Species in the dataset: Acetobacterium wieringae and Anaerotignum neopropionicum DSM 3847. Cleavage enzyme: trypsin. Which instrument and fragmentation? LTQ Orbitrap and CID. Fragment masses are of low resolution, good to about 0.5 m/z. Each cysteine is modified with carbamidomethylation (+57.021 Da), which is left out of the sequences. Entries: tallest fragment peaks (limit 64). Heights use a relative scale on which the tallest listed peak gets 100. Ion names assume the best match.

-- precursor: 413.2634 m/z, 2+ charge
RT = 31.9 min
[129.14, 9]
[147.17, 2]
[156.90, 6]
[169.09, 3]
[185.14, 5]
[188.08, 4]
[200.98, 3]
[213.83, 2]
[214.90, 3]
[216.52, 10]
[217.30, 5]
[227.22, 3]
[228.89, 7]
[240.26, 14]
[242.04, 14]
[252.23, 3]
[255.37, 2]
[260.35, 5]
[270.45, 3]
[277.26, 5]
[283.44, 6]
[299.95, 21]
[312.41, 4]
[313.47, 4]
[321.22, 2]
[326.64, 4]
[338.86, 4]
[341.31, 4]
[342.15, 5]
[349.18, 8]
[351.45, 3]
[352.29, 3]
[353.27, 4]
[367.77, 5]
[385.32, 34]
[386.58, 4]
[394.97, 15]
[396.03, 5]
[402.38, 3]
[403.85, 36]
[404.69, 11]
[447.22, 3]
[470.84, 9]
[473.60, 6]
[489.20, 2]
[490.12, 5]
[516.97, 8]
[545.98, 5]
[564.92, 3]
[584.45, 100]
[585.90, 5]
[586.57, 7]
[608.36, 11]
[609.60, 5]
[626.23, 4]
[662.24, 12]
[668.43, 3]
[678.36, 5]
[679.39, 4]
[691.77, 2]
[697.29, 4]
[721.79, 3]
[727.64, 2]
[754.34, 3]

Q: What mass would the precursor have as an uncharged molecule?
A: The expression (m/z − 1.00728) × 2 evaluates to 824.512 Da.

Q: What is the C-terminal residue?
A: K, that is, lysine.

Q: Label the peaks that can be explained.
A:
y1 +K: 147.17
y2 +L: 260.35
y5 +PNL: 584.45
y6 2+ +L: 349.18
b2 +AG: 129.14
b3 +L: 242.04
b4-H2O: 321.22
p-H2O 2+: 403.85

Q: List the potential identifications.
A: AGLPNLLK [confident, 99%]

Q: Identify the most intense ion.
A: The ion y5 gives the peak at m/z 584.45; it corresponds to the last 5 residues (PNLLK), charge 1+.